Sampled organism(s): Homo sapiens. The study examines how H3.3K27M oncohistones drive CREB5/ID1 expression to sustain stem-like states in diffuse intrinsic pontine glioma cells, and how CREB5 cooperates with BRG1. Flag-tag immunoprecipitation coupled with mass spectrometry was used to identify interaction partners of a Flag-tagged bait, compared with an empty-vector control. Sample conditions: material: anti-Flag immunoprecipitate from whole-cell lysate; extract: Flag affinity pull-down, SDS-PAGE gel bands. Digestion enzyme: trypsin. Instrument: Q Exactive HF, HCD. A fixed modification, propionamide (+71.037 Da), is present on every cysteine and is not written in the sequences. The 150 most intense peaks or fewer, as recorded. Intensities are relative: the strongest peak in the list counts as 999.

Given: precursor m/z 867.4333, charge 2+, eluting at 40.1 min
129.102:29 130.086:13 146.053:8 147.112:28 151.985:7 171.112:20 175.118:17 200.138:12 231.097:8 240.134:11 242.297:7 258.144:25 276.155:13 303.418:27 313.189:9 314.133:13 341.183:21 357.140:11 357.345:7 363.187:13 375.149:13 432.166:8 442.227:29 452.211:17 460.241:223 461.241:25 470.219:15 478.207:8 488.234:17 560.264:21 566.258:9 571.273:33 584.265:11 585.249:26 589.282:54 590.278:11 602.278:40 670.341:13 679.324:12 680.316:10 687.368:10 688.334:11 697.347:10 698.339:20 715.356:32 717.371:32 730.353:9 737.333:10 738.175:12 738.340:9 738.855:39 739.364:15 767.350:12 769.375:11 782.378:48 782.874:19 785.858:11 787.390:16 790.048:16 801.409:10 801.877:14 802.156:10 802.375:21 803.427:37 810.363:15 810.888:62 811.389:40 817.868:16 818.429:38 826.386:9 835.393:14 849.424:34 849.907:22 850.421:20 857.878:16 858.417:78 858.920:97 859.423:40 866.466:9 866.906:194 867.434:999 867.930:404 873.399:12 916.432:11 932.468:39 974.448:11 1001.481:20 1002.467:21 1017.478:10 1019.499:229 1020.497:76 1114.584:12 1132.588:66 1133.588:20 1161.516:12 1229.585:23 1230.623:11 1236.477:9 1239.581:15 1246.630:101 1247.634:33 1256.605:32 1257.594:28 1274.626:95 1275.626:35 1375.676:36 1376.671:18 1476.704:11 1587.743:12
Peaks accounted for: 129.10 y1-H2O; 130.09 y1-NH3; 147.11 y1; 171.11 b2; 231.10 TE internal; 240.13 b3-H2O; 258.14 b3; 276.16 y2; 314.13 EPS internal; 341.18 b4-H2O; 363.19 y3; 375.15 GSTE internal; 442.23 y4-H2O; 460.24 y4; 461.24 y4+i; 470.22 b5-H2O; 488.23 b5; 571.27 y5-H2O; 584.27 b6-H2O; 585.25 b6-NH3; 589.28 y5; 602.28 b6; 679.32 y12-H2O(2+); 687.37 a7; 688.33 y12(2+); 697.35 b7-H2O; 698.34 b7-NH3; 715.36 b7; 717.37 y6; 730.35 y13-NH3(2+); 738.86 y13(2+); 782.38 y14(2+); 782.87 y14(2+)+i; 785.86 b15-NH3(2+); 801.41 y7-NH3; 801.88 y15-H2O(2+); 802.38 y15-NH3(2+); 810.89 y15(2+); 811.39 y15(2+)+i; 818.43 y7; 858.42 precursor-H2O(2+); 858.92 precursor-NH3(2+); 859.42 precursor-NH3(2+)+i; 867.43 precursor(2+); 867.93 precursor(2+)+i; 916.43 b9; 932.47 y8; 1001.48 y9-H2O; 1002.47 y9-NH3; 1017.48 b10; 1019.50 y9; 1020.50 y9+i; 1114.58 y10-H2O; 1132.59 y10; 1133.59 y10+i; 1229.59 y11-NH3; 1246.63 y11; 1247.63 y11+i; 1256.61 b12-H2O; 1274.63 b12; 1275.63 b12+i; 1375.68 y12; 1376.67 y12+i; 1476.70 y13; 1587.74 b15
Best candidate: IGSTENISNTKEPSEK
ID confidence: 0.99
Next best: n/a
Formula: C71H120N20O30 | Mass error: +2.4 ppm | Intensity explained: 82% | Cleavages seen: 15 of 15 | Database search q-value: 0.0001 | Protein's organism: Homo sapiens | Neutral mass: 1732.852 Da | Order not shown by the fragments: none